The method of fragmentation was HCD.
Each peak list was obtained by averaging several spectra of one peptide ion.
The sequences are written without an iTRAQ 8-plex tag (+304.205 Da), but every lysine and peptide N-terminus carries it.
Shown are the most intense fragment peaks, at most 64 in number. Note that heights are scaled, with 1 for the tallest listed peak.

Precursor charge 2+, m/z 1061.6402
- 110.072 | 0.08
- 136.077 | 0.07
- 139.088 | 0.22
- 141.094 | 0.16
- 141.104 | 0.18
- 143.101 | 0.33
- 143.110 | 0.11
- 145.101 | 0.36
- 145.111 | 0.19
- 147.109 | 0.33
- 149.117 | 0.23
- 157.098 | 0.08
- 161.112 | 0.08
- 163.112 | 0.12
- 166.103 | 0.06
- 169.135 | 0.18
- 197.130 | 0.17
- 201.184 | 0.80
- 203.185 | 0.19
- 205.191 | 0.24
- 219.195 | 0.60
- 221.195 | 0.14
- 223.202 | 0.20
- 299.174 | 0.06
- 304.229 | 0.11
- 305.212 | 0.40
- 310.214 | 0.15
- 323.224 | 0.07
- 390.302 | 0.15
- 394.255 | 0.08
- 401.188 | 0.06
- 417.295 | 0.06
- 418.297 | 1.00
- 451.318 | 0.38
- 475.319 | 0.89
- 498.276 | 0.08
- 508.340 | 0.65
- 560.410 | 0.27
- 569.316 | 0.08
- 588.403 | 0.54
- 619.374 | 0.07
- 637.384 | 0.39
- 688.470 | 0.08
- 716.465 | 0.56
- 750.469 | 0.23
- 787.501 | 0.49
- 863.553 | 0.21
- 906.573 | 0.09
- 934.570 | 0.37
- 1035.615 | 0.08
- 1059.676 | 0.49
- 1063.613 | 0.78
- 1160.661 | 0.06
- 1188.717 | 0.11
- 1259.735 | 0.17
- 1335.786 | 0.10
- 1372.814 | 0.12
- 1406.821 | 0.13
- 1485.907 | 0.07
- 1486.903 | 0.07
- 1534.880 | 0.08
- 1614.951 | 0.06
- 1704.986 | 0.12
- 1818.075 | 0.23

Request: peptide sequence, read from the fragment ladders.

Converting the precursor at m/z 1061.6402 (2+) to neutral mass gives 2121.266 Da.

The y series goes from the C-terminus, and its starting value is water plus a proton (19.018):
y1 451.318: +432.300 = K(+304.21)
y2 508.340: +57.022 = G
y3 637.384: +129.044 = E
y4 750.469: +113.085 = L/I
y5 863.553: +113.084 = L/I
y7 1059.676: +196.123 = a gap, perhaps P + V
y8 1188.717: +129.041 = E
y9 1335.786: +147.069 = F
y10 1406.821: +71.035 = A
y11 1534.880: +128.059 = Q
y13 1704.986: +170.106 = a gap, perhaps A + V, or G + L/I
Between the last y ion and the whole peptide (MH+): 417.29 = L/I with the terminal +304.21

Start at 1.007 (a proton) and follow the b series from the N-terminus:
b1 418.297: +417.290 = L/I with the terminal +304.21
b2 475.319: +57.022 = G
b3 588.403: +113.084 = L/I
b4 716.465: +128.062 = Q
b5 787.501: +71.036 = A
b6 934.570: +147.069 = F
b7 1063.613: +129.043 = E
b8 1160.661: +97.048 = P
b9 1259.735: +99.074 = V
b10 1372.814: +113.079 = L/I
b11 1485.907: +113.093 = L/I
b12 1614.951: +129.044 = E
From the last b ion up to MH+ less water: 489.31 = a gap, perhaps G + K(+304.21)

The peptide that matches is LGIQAFEPVLIEGK, with a calculated mass of 2121.266 Da. Telling L from I takes more than these masses.

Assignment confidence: 0.99
Peak identities: 451.318 (y1+), 508.340 (y2+), 637.384 (y3+), 750.469 (y4+), 863.553 (y5+), 1059.676 (y7+), 1188.717 (y8+), 1335.786 (y9+), 1406.821 (y10+), 1534.880 (y11+), 1704.986 (y13+), 418.297 (b1+), 475.319 (b2+), 588.403 (b3+), 716.465 (b4+), 787.501 (b5+), 934.570 (b6+), 1063.613 (b7+), 1160.661 (b8+), 1259.735 (b9+), 1372.814 (b10+), 1485.907 (b11+), 1614.951 (b12+), 619.374 (y3-H2O+), 390.302 (a1+), 560.410 (a3+), 688.470 (a4+), 906.573 (a6+), 1035.615 (a7+), 169.135 (int PV-CO), 197.130 (int PV), 299.174 (int GIQ), 310.214 (int PVL), 305.212 (cleaved tag), 1486.903 (b11+ M+1)